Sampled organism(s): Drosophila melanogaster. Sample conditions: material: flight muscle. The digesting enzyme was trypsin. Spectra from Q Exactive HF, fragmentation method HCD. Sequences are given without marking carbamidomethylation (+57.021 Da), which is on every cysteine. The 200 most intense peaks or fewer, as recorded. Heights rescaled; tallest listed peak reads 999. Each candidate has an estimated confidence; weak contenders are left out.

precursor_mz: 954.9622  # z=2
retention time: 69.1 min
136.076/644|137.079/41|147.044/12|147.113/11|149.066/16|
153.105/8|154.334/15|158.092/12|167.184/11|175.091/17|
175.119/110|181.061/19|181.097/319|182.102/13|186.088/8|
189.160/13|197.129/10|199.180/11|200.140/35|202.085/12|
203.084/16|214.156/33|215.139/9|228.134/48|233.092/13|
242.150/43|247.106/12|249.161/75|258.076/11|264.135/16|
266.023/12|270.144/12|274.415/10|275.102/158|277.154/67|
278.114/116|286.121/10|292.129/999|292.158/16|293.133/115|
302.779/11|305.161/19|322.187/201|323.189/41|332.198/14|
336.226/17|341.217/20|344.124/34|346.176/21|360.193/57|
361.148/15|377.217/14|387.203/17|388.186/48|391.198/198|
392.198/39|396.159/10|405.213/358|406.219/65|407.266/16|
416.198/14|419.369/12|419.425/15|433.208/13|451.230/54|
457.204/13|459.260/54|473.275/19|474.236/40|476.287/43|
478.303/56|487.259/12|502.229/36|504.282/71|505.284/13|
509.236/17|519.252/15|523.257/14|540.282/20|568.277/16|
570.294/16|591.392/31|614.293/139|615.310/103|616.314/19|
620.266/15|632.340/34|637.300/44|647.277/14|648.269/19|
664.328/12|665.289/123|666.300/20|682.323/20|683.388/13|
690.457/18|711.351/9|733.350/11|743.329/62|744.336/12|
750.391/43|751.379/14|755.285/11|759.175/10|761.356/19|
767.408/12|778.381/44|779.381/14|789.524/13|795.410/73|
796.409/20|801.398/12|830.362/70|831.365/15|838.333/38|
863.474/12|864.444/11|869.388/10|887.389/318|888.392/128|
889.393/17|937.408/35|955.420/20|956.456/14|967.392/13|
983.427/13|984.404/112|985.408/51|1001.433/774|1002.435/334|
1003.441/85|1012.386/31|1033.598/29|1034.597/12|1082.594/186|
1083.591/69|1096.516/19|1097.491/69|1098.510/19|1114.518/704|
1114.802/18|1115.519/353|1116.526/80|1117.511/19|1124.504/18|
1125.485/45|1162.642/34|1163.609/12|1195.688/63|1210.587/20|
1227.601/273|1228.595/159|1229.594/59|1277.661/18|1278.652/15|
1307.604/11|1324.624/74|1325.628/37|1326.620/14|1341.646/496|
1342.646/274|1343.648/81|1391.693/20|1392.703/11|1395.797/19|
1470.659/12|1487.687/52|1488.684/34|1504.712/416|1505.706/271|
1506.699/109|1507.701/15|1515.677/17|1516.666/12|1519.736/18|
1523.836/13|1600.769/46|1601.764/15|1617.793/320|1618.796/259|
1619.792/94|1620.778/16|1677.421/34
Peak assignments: 175.119 y1; 322.187 y2; 451.230 y3; 614.293 y4; 830.362 y6; 887.389 y7; 1001.433 y8; 1114.518 y9; 1227.601 y10; 1341.646 y11; 1504.712 y12; 1617.793 y13; 292.129 b2; 405.213 b3; 568.277 b4; 682.323 b5; 795.410 b6; 158.092 y1-NH3; 305.161 y2-NH3; 869.388 y7-H2O; 983.427 y8-H2O; 984.404 y8-NH3; 1096.516 y9-H2O; 1097.491 y9-NH3; 1324.624 y11-NH3; 1487.687 y12-NH3; 1600.769 y13-NH3; 275.102 b2-NH3; 387.203 b3-H2O; 388.186 b3-NH3; 665.289 b5-NH3; 778.381 b6-NH3; 264.135 a2; 377.217 a3; 540.282 a4; 767.408 a6; 200.140 int NL-CO; 214.156 int QL-CO; 228.134 int NL; 242.150 int QL; 249.161 int LY-CO; 277.154 int LY; 278.114 int YN; 341.217 int NLI; 391.198 int LYN; 504.282 int LYNL; 136.076 immonium Y; 137.079 immonium Y M+1; 293.133 b2 M+1; 323.189 y2 M+1; 392.198 int LYN M+1; 406.219 b3 M+1; 505.284 int LYNL M+1; 779.381 b6-NH3 M+1; 796.409 b6 M+1; 831.365 y6 M+1; 888.392 y7 M+1; 889.393 y7 M+2; 985.408 y8-NH3 M+1; 1002.435 y8 M+1; 1003.441 y8 M+2; 1115.519 y9 M+1; 1116.526 y9 M+2; 1228.595 y10 M+1; 1229.594 y10 M+2; 1325.628 y11-NH3 M+1; 1342.646 y11 M+1; 1343.648 y11 M+2; 1488.684 y12-NH3 M+1; 1505.706 y12 M+1; 1506.699 y12 M+2; 1507.701 y12 M+3; 1601.764 y13-NH3 M+1; 1618.796 y13 M+1; 1619.792 y13 M+2
Rank 1: YQLYNLINGSEYEFR (confidence 99%)
Formula: C88H125N21O27 | Mass error: +2.3 ppm | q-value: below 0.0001 | Source protein: Bent, isoform F (bt, D1YSG0)